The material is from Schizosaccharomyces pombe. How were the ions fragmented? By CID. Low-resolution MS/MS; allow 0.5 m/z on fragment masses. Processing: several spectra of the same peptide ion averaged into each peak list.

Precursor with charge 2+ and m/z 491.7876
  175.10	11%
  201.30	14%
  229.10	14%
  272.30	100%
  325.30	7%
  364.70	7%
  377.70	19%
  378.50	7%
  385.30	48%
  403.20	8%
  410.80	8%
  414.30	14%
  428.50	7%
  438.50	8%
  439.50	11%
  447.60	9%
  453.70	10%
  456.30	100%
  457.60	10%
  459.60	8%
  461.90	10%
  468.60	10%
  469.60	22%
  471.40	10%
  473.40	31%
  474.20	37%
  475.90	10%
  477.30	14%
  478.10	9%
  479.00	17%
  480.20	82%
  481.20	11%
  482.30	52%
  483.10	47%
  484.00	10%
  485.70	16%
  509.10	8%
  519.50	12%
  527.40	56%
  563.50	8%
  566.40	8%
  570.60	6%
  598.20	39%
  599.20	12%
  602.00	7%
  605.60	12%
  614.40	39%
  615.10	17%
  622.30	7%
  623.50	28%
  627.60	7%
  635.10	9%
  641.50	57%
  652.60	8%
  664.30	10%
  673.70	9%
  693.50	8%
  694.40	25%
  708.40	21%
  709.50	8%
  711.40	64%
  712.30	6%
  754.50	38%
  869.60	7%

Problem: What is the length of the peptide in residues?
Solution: Residue count: 9.

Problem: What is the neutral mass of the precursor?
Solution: 981.561 Da, found by subtracting 1.00728 from the m/z and multiplying the difference by 2.

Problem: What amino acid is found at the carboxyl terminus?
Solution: Arginine, symbol R.

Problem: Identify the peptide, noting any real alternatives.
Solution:
  IDINAAIPR (0.99)

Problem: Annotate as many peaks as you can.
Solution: {"175.10": "y1", "272.30": "y2", "385.30": "y3", "456.30": "y4", "527.40": "y5", "641.50": "y6", "754.50": "y7", "869.60": "y8", "229.10": "b2", "711.40": "b7", "325.30": "b3-17", "693.50": "b7-18", "694.40": "b7-17", "482.30": "prec-18(2+)", "712.30": "b7 iso1"}

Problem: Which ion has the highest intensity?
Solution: The signal at m/z 456.30 is annotated y4: the last 4 residues (AIPR), charge 1+.

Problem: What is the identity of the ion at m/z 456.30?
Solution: Identity of m/z 456.30: y4 - the last 4 residues (AIPR), charge 1+.

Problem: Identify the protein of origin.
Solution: Serine/threonine-protein kinase ppk18 (ppk18, Q8TFG6), residues 1285 to 1293.